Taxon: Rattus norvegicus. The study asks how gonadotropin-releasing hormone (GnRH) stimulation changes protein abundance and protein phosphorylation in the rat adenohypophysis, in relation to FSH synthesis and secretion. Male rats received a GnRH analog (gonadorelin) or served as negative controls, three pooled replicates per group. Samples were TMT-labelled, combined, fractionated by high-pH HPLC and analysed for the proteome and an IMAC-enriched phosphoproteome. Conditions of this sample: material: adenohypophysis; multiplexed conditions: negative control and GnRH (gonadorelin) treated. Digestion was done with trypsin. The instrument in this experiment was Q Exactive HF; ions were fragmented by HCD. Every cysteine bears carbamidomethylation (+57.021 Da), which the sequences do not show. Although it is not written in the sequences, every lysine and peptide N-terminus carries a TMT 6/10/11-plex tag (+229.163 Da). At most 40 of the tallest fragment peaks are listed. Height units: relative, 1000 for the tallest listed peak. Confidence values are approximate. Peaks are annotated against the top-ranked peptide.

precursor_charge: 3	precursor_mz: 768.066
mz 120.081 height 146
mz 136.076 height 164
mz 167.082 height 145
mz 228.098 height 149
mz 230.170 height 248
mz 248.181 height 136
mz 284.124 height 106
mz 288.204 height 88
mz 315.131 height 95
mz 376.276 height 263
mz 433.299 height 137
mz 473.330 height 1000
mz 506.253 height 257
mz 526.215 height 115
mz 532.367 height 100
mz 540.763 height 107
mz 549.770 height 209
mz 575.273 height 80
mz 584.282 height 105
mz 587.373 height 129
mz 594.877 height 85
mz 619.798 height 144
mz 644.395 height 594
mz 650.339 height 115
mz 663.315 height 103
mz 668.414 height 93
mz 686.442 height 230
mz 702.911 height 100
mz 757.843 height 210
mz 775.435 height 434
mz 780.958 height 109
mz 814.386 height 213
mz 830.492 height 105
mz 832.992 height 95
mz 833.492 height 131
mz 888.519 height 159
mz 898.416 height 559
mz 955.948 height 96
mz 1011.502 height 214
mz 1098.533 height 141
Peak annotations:
  376.28 y1 +K
  473.33 y2 +P
  587.37 y3 +N
  644.40 y4 +G
  775.44 y5 +M
  888.52 y6 +I
  898.42 b6
  1011.50 b7 +L
  1098.53 b8 +S
  120.08 imm(F)
  230.17 whole tag
Call: FDSFGDLSSASAIMGNPK 99%
Molecular formula: C96[13C]8H162N22[15N]2O32S
Calculated monoisotopic mass: 2301.1717 Da
Explained intensity: 50%
Backbone bonds with an ion: 9 of 17
Termini: one end was not made by the enzyme
Residues whose order the peaks leave open: F1-D6, S9-A12